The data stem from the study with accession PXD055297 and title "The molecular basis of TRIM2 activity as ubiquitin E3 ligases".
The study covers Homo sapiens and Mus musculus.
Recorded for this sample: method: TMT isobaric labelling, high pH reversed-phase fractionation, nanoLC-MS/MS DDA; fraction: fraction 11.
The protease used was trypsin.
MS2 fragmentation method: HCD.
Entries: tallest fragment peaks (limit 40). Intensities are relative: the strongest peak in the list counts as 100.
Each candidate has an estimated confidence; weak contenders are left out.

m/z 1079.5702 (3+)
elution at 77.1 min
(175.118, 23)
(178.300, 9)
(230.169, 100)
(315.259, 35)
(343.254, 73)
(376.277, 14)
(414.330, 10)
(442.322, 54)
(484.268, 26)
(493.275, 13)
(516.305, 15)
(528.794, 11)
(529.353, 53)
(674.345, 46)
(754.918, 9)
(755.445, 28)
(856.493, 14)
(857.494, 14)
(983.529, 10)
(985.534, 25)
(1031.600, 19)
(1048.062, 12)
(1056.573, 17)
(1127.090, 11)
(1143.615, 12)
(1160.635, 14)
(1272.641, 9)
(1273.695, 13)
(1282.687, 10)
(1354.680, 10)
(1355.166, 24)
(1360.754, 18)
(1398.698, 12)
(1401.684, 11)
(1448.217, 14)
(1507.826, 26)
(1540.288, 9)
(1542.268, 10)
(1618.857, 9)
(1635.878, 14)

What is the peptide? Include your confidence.
- [TMT6plex]-LVSPETEASEESLQFSLEK[TMT6plex]PTTAER	confident

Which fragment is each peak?
y1: 175.12
y6: 674.35
y7: 1031.60
y7++: 516.31
y8: 1160.64
y10: 1360.75
y11: 1507.83
y12: 1635.88
y22++: 1354.68
b1: 343.25
b2: 442.32
b3: 529.35
b5: 755.45
b6: 856.49
b7: 985.53
b8: 1056.57
b9: 1143.62
b10: 1272.64
b11: 1401.68
y12-NH3: 1618.86
a1: 315.26
a2: 414.33
whole tag: 230.17
b6 13C: 857.49